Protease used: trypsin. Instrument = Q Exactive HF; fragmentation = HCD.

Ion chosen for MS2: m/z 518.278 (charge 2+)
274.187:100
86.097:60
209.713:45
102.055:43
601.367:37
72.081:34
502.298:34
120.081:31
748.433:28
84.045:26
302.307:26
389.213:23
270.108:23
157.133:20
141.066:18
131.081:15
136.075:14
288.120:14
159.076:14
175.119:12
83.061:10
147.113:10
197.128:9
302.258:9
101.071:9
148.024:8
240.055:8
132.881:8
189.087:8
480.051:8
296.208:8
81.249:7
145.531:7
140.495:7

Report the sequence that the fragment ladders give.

Precursor record: m/z 518.278 | charge 2+ | neutral mass 1034.541 Da.

From a start of water plus a proton (19.018), the y ions read from the C-terminal end:
y1 175.119: +156.101 = R
y2 274.187: +99.068 = V
y3 389.213: +115.026 = D
y4 502.298: +113.085 = L/I
y5 601.367: +99.069 = V
y6 748.433: +147.066 = F
The gap from the last y ion to the whole peptide (MH+) is 287.12, which corresponds to maybe T + W; order not shown

The b-ion series, read from the N-terminus, with a start of 1.007 (one proton):
b2 159.076: +158.069 = maybe A + S, or G + T; order not shown
b3 288.120: +129.044 = E

Putting the steps together: [158.069]EFVLDVR. This is not a full sequence. L is written for L/I.

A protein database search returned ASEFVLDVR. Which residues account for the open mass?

AS accounts for the 158.069 gap (calc. 158.069).
Peptide mass: 1034.540 Da (calculated).

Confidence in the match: very strong
Ions assigned: {"y(2)+": 274.187, "imm. L/I": 86.097, "imm. E": 102.055, "y(5)+": 601.367, "imm. V": 72.081, "y(4)+": 502.298, "imm. F": 120.081, "y(6)+": 748.433, "imm. E-H2O": 84.045, "y(3)+": 389.213, "b(3)-H2O+": 270.108, "b(2)-H2O+": 141.066, "a(2)+": 131.081, "b(3)+": 288.120, "b(2)+": 159.076, "y(1)+": 175.119}